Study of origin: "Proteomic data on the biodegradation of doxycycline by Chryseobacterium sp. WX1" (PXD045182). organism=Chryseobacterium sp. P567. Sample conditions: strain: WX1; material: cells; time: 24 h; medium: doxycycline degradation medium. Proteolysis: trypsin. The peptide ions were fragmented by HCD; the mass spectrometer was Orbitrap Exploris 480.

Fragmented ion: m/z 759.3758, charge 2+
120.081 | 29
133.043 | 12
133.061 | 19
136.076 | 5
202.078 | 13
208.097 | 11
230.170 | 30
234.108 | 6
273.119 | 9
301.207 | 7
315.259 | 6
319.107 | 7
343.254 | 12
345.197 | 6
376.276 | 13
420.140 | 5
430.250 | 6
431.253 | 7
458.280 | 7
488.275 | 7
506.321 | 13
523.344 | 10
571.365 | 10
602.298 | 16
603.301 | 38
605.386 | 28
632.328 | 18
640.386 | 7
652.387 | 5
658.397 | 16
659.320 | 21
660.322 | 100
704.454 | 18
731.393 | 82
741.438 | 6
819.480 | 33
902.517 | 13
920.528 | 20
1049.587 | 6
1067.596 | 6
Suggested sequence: (tmt)-IYVVDTFC(cam)GTN (near certain, 99%)
Elemental formula: C65[13C]4H105N14[15N]O21S | Theoretical neutral mass: 1516.7435 Da | Precursor error: -4.2 ppm | Intensity explained: 40% | Cleavages seen: 9 of 10 | Protein: Phosphoenolpyruvate carboxykinase (ATP) (pckA, A0A411DR61) | Residues: 112-122 | Neutral mass: 1516.737 Da | Stretches of unproven order: C8-G9
Peak identities:
120.081 | 29 "imm. F"
133.043 | 12 "imm. C(cam)"
133.061 | 19 "y1"
136.076 | 5 "imm. Y"
202.078 | 13 "?"
208.097 | 11 "?"
230.170 | 30 "whole tag"
234.108 | 6 "y2"
273.119 | 9 "y3-H2O"
301.207 | 7 "?"
315.259 | 6 "a1"
319.107 | 7 "int(C(cam)GT)"
343.254 | 12 "b1"
345.197 | 6 "?"
376.276 | 13 "?"
420.140 | 5 "?"
430.250 | 6 "?"
431.253 | 7 "?"
458.280 | 7 "?"
488.275 | 7 "?"
506.321 | 13 "b2"
523.344 | 10 "?"
571.365 | 10 "?"
602.298 | 16 "?"
603.301 | 38 "?"
605.386 | 28 "b3"
632.328 | 18 "?"
640.386 | 7 "?"
652.387 | 5 "?"
658.397 | 16 "?"
659.320 | 21 "?"
660.322 | 100 "?"
704.454 | 18 "b4"
731.393 | 82 "?"
741.438 | 6 "?"
819.480 | 33 "b5"
902.517 | 13 "b6-H2O"
920.528 | 20 "b6"
1049.587 | 6 "b7-H2O"
1067.596 | 6 "b7"